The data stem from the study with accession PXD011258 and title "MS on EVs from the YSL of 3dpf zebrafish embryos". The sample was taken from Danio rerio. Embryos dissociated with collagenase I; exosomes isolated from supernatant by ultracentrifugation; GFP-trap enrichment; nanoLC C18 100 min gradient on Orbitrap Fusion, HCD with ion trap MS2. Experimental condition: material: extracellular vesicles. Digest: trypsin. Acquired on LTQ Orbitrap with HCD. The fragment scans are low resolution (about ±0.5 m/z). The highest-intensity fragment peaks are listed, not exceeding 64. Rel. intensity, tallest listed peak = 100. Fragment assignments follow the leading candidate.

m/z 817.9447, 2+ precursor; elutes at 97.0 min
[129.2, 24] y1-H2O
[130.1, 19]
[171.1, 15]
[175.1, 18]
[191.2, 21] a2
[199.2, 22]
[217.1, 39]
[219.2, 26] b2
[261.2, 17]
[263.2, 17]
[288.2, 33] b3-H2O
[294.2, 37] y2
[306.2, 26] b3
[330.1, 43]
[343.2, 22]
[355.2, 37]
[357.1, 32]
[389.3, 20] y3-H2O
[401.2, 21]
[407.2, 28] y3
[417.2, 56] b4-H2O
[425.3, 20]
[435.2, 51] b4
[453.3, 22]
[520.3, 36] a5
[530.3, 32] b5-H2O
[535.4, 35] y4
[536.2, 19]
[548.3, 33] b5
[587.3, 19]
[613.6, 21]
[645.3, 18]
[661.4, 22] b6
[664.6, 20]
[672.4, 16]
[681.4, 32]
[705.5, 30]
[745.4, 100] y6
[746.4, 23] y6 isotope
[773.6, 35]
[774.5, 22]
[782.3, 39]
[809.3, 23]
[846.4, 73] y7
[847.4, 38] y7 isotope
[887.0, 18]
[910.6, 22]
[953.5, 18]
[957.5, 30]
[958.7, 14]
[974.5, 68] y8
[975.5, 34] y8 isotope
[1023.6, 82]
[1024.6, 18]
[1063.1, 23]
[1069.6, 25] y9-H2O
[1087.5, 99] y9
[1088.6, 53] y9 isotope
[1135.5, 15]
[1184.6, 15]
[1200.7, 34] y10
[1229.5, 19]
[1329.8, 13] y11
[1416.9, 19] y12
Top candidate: FASEILQTPIQLM(+15.99)K 50% or FASEILQTPLQLM(+15.99)K 50%